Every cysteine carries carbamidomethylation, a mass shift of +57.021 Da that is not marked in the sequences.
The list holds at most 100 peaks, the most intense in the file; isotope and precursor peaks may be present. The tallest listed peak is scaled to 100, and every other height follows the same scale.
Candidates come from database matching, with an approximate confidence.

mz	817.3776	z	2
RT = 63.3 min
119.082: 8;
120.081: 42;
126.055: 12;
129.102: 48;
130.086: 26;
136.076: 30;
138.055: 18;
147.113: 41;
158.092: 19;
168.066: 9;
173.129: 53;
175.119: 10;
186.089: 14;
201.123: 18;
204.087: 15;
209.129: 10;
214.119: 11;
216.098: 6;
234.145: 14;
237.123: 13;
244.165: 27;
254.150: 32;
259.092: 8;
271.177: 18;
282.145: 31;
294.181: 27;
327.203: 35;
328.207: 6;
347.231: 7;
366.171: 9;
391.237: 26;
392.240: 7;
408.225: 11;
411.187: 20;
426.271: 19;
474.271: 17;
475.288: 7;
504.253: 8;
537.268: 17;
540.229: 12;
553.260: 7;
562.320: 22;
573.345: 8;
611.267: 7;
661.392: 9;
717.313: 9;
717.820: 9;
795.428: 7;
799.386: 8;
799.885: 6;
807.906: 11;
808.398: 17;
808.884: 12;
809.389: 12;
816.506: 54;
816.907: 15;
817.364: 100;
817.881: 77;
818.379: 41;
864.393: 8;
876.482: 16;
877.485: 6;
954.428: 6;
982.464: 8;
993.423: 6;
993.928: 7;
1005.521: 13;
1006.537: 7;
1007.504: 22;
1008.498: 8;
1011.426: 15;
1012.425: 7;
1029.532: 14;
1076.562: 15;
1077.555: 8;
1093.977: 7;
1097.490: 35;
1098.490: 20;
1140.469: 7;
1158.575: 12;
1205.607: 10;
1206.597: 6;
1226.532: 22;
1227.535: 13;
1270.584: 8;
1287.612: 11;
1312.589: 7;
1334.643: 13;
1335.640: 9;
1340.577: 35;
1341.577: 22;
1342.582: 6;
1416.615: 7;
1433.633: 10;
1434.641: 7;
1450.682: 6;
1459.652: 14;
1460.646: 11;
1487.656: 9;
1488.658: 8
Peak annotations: 147.113: y1+ +K, 294.181: y2+ +F, 408.225: y3+ +N, 537.268: y4+ +E, 1433.633: y11+, 201.123: b2+ +SI, 982.464: b8+, 1097.490: b9+ +D, 1226.532: b10+ +E, 1340.577: b11+ +N, 1487.656: b12+ +F, 129.102: y1-H2O+, 130.086: y1-NH3+, 1416.615: y11-NH3+, 173.129: a2+, 1312.589: a11+, 1459.652: a12+, 120.081: Imm-F, 136.076: Imm-Y, 1098.490: b9+ 13C, 1227.535: b10+ 13C, 1341.577: b11+ 13C, 1342.582: b11+ 13C2, 1434.641: y11+ 13C, 1460.646: a12+ 13C, 1488.658: b12+ 13C
Rank 1: SIYGERFEDENFK (99%)
Theoretical neutral mass: 1632.7420 Da | Explained intensity: 33% | Backbone bonds with an ion: 6 of 12 | Organism: Tenebrio molitor

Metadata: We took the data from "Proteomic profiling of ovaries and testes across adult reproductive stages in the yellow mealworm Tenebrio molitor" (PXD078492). Sample from Tenebrio molitor. Conditions of this sample: material: ovary; time: 1 days post-eclosion. The enzyme used for digestion was trypsin. Data were collected with HCD fragmentation on Q Exactive HF.